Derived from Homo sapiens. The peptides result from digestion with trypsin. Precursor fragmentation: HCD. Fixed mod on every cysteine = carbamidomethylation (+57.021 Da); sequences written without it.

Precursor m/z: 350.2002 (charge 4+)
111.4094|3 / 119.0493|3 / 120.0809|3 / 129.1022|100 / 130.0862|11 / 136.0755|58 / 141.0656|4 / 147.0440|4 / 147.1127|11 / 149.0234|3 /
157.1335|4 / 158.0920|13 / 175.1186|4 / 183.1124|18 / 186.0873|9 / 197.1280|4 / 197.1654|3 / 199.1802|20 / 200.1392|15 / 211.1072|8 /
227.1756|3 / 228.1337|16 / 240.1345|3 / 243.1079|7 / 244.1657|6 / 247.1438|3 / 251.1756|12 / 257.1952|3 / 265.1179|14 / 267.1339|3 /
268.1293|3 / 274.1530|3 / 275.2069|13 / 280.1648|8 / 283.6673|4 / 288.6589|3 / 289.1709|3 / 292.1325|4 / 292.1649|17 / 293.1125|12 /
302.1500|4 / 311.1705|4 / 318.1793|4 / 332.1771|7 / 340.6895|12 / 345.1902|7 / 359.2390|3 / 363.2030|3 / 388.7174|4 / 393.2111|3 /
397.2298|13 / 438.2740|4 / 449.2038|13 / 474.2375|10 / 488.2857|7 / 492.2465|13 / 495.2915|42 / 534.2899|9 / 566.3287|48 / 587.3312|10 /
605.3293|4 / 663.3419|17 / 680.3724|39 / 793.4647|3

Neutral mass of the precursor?
Using (m/z − 1.00728) × 4, the mass is 1396.772 Da.

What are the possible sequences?
1. AKYELLNAGYKK, 0.99

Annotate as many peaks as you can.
{"y1-H2O": 129.1022, "imm(Y)": 136.0755, "y5": 566.3287, "y4": 495.2915, "y6": 680.3724, "internal-LL-CO": 199.1802, "b2-NH3": 183.1124, "internal-KY": 292.1649, "y6-NH3": 663.3419, "internal-LN": 228.1337, "b2": 200.1392, "internal-YE-CO": 265.1179, "internal-NA-CO": 158.0920, "b4": 492.2465, "y7²⁺": 397.2298, "y2": 275.2069, "internal-YE": 293.1125, "y6²⁺": 340.6895, "y1-NH3": 130.0862, "y1": 147.1127, "b4-H2O": 474.2375, "internal-NA": 186.0873, "internal-KYEL": 534.2899, "internal-NAG": 243.1079, "y6-NH3²⁺": 332.1771, "b3-H2O": 345.1902, "y7-NH3²⁺": 388.7174, "y5²⁺": 283.6673, "y3": 438.2740, "b5": 605.3293, "b3": 363.2030, "y7": 793.4647, "internal-LL": 227.1756, "y2-H2O": 257.1952}